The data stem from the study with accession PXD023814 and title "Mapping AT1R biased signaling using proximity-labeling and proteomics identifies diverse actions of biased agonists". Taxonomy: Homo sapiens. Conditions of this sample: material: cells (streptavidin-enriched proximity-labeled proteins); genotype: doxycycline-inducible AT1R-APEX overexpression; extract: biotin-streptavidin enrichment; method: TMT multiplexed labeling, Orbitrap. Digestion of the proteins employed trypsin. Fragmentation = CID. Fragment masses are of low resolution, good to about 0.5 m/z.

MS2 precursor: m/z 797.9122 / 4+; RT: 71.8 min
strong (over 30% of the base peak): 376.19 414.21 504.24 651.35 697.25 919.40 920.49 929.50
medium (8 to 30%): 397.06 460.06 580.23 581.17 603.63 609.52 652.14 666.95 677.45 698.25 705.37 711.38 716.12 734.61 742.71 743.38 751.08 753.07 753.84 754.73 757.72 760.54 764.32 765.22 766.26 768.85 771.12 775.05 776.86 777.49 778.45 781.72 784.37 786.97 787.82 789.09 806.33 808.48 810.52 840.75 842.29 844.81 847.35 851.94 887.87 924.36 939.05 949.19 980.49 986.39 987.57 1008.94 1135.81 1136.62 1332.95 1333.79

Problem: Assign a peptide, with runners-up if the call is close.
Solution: (tmt)-GVYQELPNSDPADPNSDPADLIFQK(tmt) [confident]

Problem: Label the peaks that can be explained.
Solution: 376.19 = y1, 504.24 = y2, 651.35 = y3, 677.45 = b4, 751.08 = b12++, 764.32 = y4, 787.82 = y12++, 806.33 = b5, 808.48 = b13++, 844.81 = y13++, 919.40 = b6, 920.49 = b6 isotope, 986.39 = y16++, 1135.81 = y19++

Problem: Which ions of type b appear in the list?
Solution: b4, b5, b6, b12 and b13.

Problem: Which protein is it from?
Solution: Schlafen family member 11 (SLFN11, Q7Z7L1), residues 172 to 196.